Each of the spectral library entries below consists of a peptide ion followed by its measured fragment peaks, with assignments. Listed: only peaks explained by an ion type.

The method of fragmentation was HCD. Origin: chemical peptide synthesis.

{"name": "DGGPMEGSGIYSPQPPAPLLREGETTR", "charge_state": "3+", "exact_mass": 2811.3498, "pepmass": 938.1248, "mz_array": [175.118, 229.098, 358.142, 377.213, 415.162, 458.172, 559.217, 569.202, 586.326, 587.210, 670.368, 710.384, 718.895, 831.451, 861.765, 874.966, 901.361, 932.120, 932.461, 956.501, 1013.050, 1041.553, 1085.070, 1104.557, 1113.582, 1169.089, 1169.606, 1178.109, 1243.616, 1419.749], "intensity_array": [11, 5, 6, 5, 8, 7, 5, 5, 6, 9, 9, 9, 55, 46, 10, 42, 5, 5, 12, 63, 15, 46, 34, 8, 100, 6, 12, 36, 10, 8], "annotation": ["y1", "internal PM", "internal PME", "y3", "internal GPME", "b5", "a6", "b6-H2O", "y10++", "b6", "y12++", "y13-NH3++", "y13++", "y15++", "y24+++", "y16++", "b10", "prec-H2O+++", "prec-NH3+++", "y17++", "y18++", "y19++", "y20++", "y21-H2O++", "y21++", "y22-H2O++", "y22-NH3++", "y22++", "y23++", "y13-NH3"]}
Estimated confidence: confident, 99%